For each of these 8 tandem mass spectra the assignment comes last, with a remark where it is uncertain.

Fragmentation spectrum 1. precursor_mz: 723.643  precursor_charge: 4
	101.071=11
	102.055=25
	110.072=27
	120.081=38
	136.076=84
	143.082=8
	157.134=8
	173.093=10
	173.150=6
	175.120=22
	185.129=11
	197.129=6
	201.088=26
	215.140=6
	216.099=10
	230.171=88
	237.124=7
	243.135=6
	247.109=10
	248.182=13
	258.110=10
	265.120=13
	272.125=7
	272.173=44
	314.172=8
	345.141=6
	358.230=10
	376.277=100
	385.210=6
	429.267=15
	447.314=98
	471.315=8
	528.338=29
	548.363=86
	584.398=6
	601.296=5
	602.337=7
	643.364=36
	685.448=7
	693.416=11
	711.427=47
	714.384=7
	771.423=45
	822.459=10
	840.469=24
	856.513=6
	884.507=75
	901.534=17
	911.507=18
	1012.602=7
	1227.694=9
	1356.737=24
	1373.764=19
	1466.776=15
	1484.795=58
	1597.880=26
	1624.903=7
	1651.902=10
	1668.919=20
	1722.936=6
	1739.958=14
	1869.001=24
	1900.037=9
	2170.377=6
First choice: none found

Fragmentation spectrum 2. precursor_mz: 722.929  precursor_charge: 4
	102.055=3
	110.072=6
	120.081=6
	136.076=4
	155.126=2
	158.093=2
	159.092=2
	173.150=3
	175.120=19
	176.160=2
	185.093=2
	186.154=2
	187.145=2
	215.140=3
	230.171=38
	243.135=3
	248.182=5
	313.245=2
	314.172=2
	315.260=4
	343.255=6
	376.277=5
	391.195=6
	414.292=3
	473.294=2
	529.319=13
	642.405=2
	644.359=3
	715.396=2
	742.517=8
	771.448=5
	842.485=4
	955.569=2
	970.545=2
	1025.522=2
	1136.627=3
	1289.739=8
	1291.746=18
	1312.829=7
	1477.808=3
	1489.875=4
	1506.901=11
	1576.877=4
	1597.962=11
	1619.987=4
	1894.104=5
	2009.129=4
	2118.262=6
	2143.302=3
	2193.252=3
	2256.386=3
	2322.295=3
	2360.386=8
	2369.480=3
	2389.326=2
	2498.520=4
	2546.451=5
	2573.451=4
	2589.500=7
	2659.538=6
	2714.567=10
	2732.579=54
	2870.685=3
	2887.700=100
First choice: [+229.1629]-LADLEALK[+229.1629]VADSK[+229.1629]TLLESER
Confidence in the match: firm
Other contenders: n/a
Explained peaks:
	102.055=3 <imm. E>
	110.072=6 <unassigned>
	120.081=6 <unassigned>
	136.076=4 <unassigned>
	155.126=2 <unassigned>
	158.093=2 <y1-NH3>
	159.092=2 <unassigned>
	173.150=3 <unassigned>
	175.120=19 <y1>
	176.160=2 <unassigned>
	185.093=2 <unassigned>
	186.154=2 <unassigned>
	187.145=2 <unassigned>
	215.140=3 <unassigned>
	230.171=38 <whole tag>
	243.135=3 <unassigned>
	248.182=5 <unassigned>
	313.245=2 <unassigned>
	314.172=2 <int. LEA>
	315.260=4 <a1>
	343.255=6 <b1>
	376.277=5 <unassigned>
	391.195=6 <y3>
	414.292=3 <b2>
	473.294=2 <unassigned>
	529.319=13 <b3>
	642.405=2 <b4>
	644.359=3 <unassigned>
	715.396=2 <unassigned>
	742.517=8 <unassigned>
	771.448=5 <b5>
	842.485=4 <b6>
	955.569=2 <b7>
	970.545=2 <unassigned>
	1025.522=2 <unassigned>
	1136.627=3 <unassigned>
	1289.739=8 <unassigned>
	1291.746=18 <y9>
	1312.829=7 <b8>
	1477.808=3 <y11>
	1489.875=4 <unassigned>
	1506.901=11 <unassigned>
	1576.877=4 <y12>
	1597.962=11 <b11>
	1619.987=4 <unassigned>
	1894.104=5 <unassigned>
	2009.129=4 <unassigned>
	2118.262=6 <y15>
	2143.302=3 <b14>
	2193.252=3 <unassigned>
	2256.386=3 <b15>
	2322.295=3 <unassigned>
	2360.386=8 <y17>
	2369.480=3 <b16>
	2389.326=2 <unassigned>
	2498.520=4 <b17>
	2546.451=5 <y19>
	2573.451=4 <unassigned>
	2589.500=7 <unassigned>
	2659.538=6 <unassigned>
	2714.567=10 <b19>
	2732.579=54 <unassigned>
	2870.685=3 <unassigned>
	2887.700=100 <unassigned>

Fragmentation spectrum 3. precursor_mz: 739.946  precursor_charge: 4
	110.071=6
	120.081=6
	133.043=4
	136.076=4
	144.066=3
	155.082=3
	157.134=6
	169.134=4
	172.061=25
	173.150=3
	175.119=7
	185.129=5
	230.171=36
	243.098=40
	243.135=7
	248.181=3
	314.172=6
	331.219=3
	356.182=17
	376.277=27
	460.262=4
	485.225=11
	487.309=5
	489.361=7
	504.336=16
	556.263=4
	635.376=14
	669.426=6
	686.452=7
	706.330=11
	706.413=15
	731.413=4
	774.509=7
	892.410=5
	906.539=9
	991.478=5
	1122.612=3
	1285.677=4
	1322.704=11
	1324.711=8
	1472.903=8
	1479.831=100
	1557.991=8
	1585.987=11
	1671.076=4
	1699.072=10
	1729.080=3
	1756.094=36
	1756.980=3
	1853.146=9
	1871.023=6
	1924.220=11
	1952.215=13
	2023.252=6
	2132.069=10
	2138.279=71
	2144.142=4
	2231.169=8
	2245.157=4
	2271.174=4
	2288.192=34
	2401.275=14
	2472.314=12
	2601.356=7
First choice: [+229.1629]-EASFK[+229.1629]RPVVILGPVADIAMQK[+229.1629]
Confidence in the match: firm
Other contenders: n/a
Explained peaks:
	110.071=6 <unassigned>
	120.081=6 <imm. F>
	133.043=4 <unassigned>
	136.076=4 <unassigned>
	144.066=3 <unassigned>
	155.082=3 <unassigned>
	157.134=6 <unassigned>
	169.134=4 <unassigned>
	172.061=25 <unassigned>
	173.150=3 <unassigned>
	175.119=7 <unassigned>
	185.129=5 <unassigned>
	230.171=36 <whole tag>
	243.098=40 <unassigned>
	243.135=7 <unassigned>
	248.181=3 <unassigned>
	314.172=6 <unassigned>
	331.219=3 <a1>
	356.182=17 <unassigned>
	376.277=27 <y1>
	460.262=4 <unassigned>
	485.225=11 <unassigned>
	487.309=5 <y2-NH3>
	489.361=7 <unassigned>
	504.336=16 <y2>
	556.263=4 <unassigned>
	635.376=14 <y3>
	669.426=6 <unassigned>
	686.452=7 <unassigned>
	706.330=11 <unassigned>
	706.413=15 <y4>
	731.413=4 <unassigned>
	774.509=7 <unassigned>
	892.410=5 <unassigned>
	906.539=9 <unassigned>
	991.478=5 <unassigned>
	1122.612=3 <unassigned>
	1285.677=4 <unassigned>
	1322.704=11 <unassigned>
	1324.711=8 <unassigned>
	1472.903=8 <b9>
	1479.831=100 <unassigned>
	1557.991=8 <a10>
	1585.987=11 <b10>
	1671.076=4 <a11>
	1699.072=10 <b11>
	1729.080=3 <unassigned>
	1756.094=36 <b12>
	1756.980=3 <unassigned>
	1853.146=9 <b13>
	1871.023=6 <unassigned>
	1924.220=11 <a14>
	1952.215=13 <b14>
	2023.252=6 <b15>
	2132.069=10 <unassigned>
	2138.279=71 <b16>
	2144.142=4 <unassigned>
	2231.169=8 <unassigned>
	2245.157=4 <unassigned>
	2271.174=4 <unassigned>
	2288.192=34 <unassigned>
	2401.275=14 <unassigned>
	2472.314=12 <unassigned>
	2601.356=7 <unassigned>

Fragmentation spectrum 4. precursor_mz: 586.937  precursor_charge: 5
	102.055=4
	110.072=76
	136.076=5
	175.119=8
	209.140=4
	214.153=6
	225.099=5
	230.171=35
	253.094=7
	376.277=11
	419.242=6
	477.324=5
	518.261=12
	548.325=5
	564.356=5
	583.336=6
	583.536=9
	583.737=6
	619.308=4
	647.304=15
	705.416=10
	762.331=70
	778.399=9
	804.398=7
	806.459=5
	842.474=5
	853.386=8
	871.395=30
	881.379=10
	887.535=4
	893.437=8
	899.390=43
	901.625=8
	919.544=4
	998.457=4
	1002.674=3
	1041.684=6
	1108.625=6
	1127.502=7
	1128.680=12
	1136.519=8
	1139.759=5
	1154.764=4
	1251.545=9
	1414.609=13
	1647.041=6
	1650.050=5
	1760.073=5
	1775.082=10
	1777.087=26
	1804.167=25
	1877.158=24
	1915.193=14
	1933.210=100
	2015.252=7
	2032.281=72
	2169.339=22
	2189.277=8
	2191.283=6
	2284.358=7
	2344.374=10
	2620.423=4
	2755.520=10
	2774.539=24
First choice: [+229.1629]-C[+57.0215]GAEDHVEAVK[+229.1629]K[+229.1629]LQNSTK[+229.1629]
Confidence in the match: firm
Other contenders: n/a
Explained peaks:
	102.055=4 <imm. E>
	110.072=76 <imm. H>
	136.076=5 <unassigned>
	175.119=8 <unassigned>
	209.140=4 <unassigned>
	214.153=6 <unassigned>
	225.099=5 <int. DH-CO>
	230.171=35 <whole tag>
	253.094=7 <int. DH>
	376.277=11 <y1>
	419.242=6 <unassigned>
	477.324=5 <y2>
	518.261=12 <b3>
	548.325=5 <unassigned>
	564.356=5 <y3>
	583.336=6 <p-H2O^5>
	583.536=9 <p-NH3^5>
	583.737=6 <p-NH3^5 iso1>
	619.308=4 <a4>
	647.304=15 <b4>
	705.416=10 <unassigned>
	762.331=70 <b5>
	778.399=9 <unassigned>
	804.398=7 <unassigned>
	806.459=5 <y5>
	842.474=5 <unassigned>
	853.386=8 <unassigned>
	871.395=30 <a6>
	881.379=10 <b6-H2O>
	887.535=4 <unassigned>
	893.437=8 <unassigned>
	899.390=43 <b6>
	901.625=8 <unassigned>
	919.544=4 <y6>
	998.457=4 <b7>
	1002.674=3 <unassigned>
	1041.684=6 <unassigned>
	1108.625=6 <unassigned>
	1127.502=7 <b8>
	1128.680=12 <unassigned>
	1136.519=8 <unassigned>
	1139.759=5 <unassigned>
	1154.764=4 <unassigned>
	1251.545=9 <unassigned>
	1414.609=13 <unassigned>
	1647.041=6 <unassigned>
	1650.050=5 <unassigned>
	1760.073=5 <unassigned>
	1775.082=10 <unassigned>
	1777.087=26 <unassigned>
	1804.167=25 <y10>
	1877.158=24 <unassigned>
	1915.193=14 <y11-H2O>
	1933.210=100 <y11>
	2015.252=7 <y12-NH3>
	2032.281=72 <y12>
	2169.339=22 <y13>
	2189.277=8 <unassigned>
	2191.283=6 <unassigned>
	2284.358=7 <y14>
	2344.374=10 <unassigned>
	2620.423=4 <unassigned>
	2755.520=10 <unassigned>
	2774.539=24 <unassigned>

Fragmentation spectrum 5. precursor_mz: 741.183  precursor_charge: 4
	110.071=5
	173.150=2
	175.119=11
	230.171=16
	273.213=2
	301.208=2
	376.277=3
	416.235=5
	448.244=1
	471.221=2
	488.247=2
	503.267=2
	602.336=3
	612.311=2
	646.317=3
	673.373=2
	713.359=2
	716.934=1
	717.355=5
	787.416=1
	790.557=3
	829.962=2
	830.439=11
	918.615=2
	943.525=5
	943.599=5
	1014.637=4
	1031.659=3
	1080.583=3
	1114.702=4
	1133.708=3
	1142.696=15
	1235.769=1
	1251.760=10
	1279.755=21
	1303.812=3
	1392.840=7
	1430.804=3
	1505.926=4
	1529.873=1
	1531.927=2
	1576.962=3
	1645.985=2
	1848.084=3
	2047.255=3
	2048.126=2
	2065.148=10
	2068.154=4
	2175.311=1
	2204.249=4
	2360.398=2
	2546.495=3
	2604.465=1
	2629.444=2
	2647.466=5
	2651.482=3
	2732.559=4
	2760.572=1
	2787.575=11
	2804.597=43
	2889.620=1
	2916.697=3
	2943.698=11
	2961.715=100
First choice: [+229.1629]-ADSVANQGTK[+229.1629]VEGITNQGK[+229.1629]K[+229.1629]
Confidence in the match: good
Other contenders: n/a
Explained peaks:
	110.071=5 <unassigned>
	173.150=2 <unassigned>
	175.119=11 <unassigned>
	230.171=16 <whole tag>
	273.213=2 <a1>
	301.208=2 <b1>
	376.277=3 <y1>
	416.235=5 <b2>
	448.244=1 <unassigned>
	471.221=2 <unassigned>
	488.247=2 <unassigned>
	503.267=2 <b3>
	602.336=3 <b4>
	612.311=2 <unassigned>
	646.317=3 <unassigned>
	673.373=2 <b5>
	713.359=2 <unassigned>
	716.934=1 <y9++>
	717.355=5 <unassigned>
	787.416=1 <b6>
	790.557=3 <y3>
	829.962=2 <b12++>
	830.439=11 <unassigned>
	918.615=2 <y4>
	943.525=5 <unassigned>
	943.599=5 <unassigned>
	1014.637=4 <unassigned>
	1031.659=3 <unassigned>
	1080.583=3 <unassigned>
	1114.702=4 <unassigned>
	1133.708=3 <y6>
	1142.696=15 <unassigned>
	1235.769=1 <unassigned>
	1251.760=10 <unassigned>
	1279.755=21 <unassigned>
	1303.812=3 <y8>
	1392.840=7 <unassigned>
	1430.804=3 <b10>
	1505.926=4 <unassigned>
	1529.873=1 <b11>
	1531.927=2 <y10>
	1576.962=3 <unassigned>
	1645.985=2 <unassigned>
	1848.084=3 <unassigned>
	2047.255=3 <y13>
	2048.126=2 <unassigned>
	2065.148=10 <unassigned>
	2068.154=4 <unassigned>
	2175.311=1 <y14>
	2204.249=4 <unassigned>
	2360.398=2 <y16>
	2546.495=3 <y18>
	2604.465=1 <unassigned>
	2629.444=2 <unassigned>
	2647.466=5 <unassigned>
	2651.482=3 <unassigned>
	2732.559=4 <unassigned>
	2760.572=1 <unassigned>
	2787.575=11 <unassigned>
	2804.597=43 <unassigned>
	2889.620=1 <unassigned>
	2916.697=3 <unassigned>
	2943.698=11 <unassigned>
	2961.715=100 <p>

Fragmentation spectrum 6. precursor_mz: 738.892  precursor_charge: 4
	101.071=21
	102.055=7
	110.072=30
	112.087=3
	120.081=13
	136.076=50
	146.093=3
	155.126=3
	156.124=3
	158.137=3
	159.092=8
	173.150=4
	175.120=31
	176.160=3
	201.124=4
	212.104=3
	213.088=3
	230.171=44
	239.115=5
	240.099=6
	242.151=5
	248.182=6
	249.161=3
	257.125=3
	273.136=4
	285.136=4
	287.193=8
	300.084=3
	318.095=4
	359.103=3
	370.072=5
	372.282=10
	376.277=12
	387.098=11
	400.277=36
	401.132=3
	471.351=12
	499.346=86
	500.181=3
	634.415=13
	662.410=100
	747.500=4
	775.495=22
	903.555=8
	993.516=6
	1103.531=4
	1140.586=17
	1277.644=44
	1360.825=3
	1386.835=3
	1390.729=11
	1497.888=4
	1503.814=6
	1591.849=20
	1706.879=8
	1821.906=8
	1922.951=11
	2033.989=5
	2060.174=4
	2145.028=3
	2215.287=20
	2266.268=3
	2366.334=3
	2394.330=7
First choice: [+229.1629]-GLVYIQQTDDSLIHFC[+57.0215]WK[+229.1629]DR
Confidence in the match: firm
Other contenders: n/a
Explained peaks:
	101.071=21 <imm. Q>
	102.055=7 <unassigned>
	110.072=30 <imm. H>
	112.087=3 <imm. R-NH3>
	120.081=13 <imm. F>
	136.076=50 <imm. Y>
	146.093=3 <unassigned>
	155.126=3 <unassigned>
	156.124=3 <unassigned>
	158.137=3 <unassigned>
	159.092=8 <imm. W>
	173.150=4 <unassigned>
	175.120=31 <y1>
	176.160=3 <unassigned>
	201.124=4 <int. SL>
	212.104=3 <unassigned>
	213.088=3 <unassigned>
	230.171=44 <whole tag>
	239.115=5 <unassigned>
	240.099=6 <unassigned>
	242.151=5 <int. IQ>
	248.182=6 <unassigned>
	249.161=3 <unassigned>
	257.125=3 <int. QQ>
	273.136=4 <unassigned>
	285.136=4 <int. HF>
	287.193=8 <b1>
	300.084=3 <int. DDS-H2O>
	318.095=4 <int. DDS>
	359.103=3 <unassigned>
	370.072=5 <unassigned>
	372.282=10 <a2>
	376.277=12 <unassigned>
	387.098=11 <unassigned>
	400.277=36 <b2>
	401.132=3 <unassigned>
	471.351=12 <a3>
	499.346=86 <b3>
	500.181=3 <unassigned>
	634.415=13 <a4>
	662.410=100 <b4>
	747.500=4 <a5>
	775.495=22 <b5>
	903.555=8 <b6>
	993.516=6 <y5>
	1103.531=4 <unassigned>
	1140.586=17 <y6>
	1277.644=44 <y7>
	1360.825=3 <unassigned>
	1386.835=3 <unassigned>
	1390.729=11 <y8>
	1497.888=4 <unassigned>
	1503.814=6 <y9>
	1591.849=20 <unassigned>
	1706.879=8 <unassigned>
	1821.906=8 <unassigned>
	1922.951=11 <unassigned>
	2033.989=5 <unassigned>
	2060.174=4 <unassigned>
	2145.028=3 <unassigned>
	2215.287=20 <unassigned>
	2266.268=3 <unassigned>
	2366.334=3 <unassigned>
	2394.330=7 <unassigned>

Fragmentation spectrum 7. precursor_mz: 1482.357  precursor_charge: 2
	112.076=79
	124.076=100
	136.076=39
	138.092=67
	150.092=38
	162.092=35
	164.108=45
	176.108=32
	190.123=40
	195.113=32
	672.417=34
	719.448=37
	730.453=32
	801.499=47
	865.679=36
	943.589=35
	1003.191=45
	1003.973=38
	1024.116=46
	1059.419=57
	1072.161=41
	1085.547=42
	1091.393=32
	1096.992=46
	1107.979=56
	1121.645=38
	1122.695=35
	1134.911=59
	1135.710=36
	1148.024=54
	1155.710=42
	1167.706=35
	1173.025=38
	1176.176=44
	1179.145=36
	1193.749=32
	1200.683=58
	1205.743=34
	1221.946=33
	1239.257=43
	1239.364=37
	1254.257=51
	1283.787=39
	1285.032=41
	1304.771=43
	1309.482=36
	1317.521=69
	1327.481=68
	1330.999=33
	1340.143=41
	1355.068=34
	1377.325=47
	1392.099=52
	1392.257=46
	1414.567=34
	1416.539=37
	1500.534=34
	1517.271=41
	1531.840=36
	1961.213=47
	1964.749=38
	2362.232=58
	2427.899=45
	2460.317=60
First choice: unknown

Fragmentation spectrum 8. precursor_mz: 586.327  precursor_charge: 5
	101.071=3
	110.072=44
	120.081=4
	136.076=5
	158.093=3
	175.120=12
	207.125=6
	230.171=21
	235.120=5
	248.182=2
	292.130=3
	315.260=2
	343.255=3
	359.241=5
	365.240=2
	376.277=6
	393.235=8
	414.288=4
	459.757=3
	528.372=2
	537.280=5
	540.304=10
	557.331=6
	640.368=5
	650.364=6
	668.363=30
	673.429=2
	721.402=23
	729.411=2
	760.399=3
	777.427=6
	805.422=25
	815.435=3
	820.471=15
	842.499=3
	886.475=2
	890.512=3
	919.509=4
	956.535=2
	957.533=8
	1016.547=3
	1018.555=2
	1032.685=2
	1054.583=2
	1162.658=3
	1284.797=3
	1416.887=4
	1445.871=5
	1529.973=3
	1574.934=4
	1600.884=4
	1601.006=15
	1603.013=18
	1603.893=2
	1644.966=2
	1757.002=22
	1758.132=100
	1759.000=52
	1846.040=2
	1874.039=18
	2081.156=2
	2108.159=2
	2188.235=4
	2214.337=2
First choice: [+229.1629]-YFQHLLGK[+229.1629]QADNPHVALYQAR
Confidence in the match: firm
Other contenders: n/a
Explained peaks:
	101.071=3 <imm. Q>
	110.072=44 <imm. H>
	120.081=4 <imm. F>
	136.076=5 <imm. Y>
	158.093=3 <y1-NH3>
	175.120=12 <y1>
	207.125=6 <int. PH-CO>
	230.171=21 <whole tag>
	235.120=5 <int. PH>
	248.182=2 <unassigned>
	292.130=3 <int. YQ>
	315.260=2 <unassigned>
	343.255=3 <unassigned>
	359.241=5 <unassigned>
	365.240=2 <a1>
	376.277=6 <unassigned>
	393.235=8 <b1>
	414.288=4 <unassigned>
	459.757=3 <b5++>
	528.372=2 <int. LGK[+229.1629]>
	537.280=5 <y4>
	540.304=10 <b2>
	557.331=6 <unassigned>
	640.368=5 <a3>
	650.364=6 <y5>
	668.363=30 <b3>
	673.429=2 <unassigned>
	721.402=23 <y6>
	729.411=2 <unassigned>
	760.399=3 <unassigned>
	777.427=6 <a4>
	805.422=25 <b4>
	815.435=3 <unassigned>
	820.471=15 <y7>
	842.499=3 <unassigned>
	886.475=2 <unassigned>
	890.512=3 <unassigned>
	919.509=4 <unassigned>
	956.535=2 <unassigned>
	957.533=8 <y8>
	1016.547=3 <unassigned>
	1018.555=2 <unassigned>
	1032.685=2 <unassigned>
	1054.583=2 <y9>
	1162.658=3 <unassigned>
	1284.797=3 <unassigned>
	1416.887=4 <unassigned>
	1445.871=5 <b8>
	1529.973=3 <unassigned>
	1574.934=4 <unassigned>
	1600.884=4 <unassigned>
	1601.006=15 <unassigned>
	1603.013=18 <unassigned>
	1603.893=2 <unassigned>
	1644.966=2 <b10>
	1757.002=22 <unassigned>
	1758.132=100 <unassigned>
	1759.000=52 <unassigned>
	1846.040=2 <a12>
	1874.039=18 <b12>
	2081.156=2 <unassigned>
	2108.159=2 <b14>
	2188.235=4 <unassigned>
	2214.337=2 <unassigned>

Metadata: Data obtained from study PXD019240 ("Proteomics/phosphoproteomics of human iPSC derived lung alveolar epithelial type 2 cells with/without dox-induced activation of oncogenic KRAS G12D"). The biological material was derived from Homo sapiens. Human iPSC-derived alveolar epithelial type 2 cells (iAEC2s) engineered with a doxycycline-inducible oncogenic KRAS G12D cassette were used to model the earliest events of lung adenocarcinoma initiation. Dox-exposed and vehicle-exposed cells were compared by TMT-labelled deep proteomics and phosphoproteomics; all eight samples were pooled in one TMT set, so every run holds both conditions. Digestion protease: trypsin. The mass spectrometer was Q Exactive HF-X. The software merged each recognised isotope cluster into one peak at charge 1.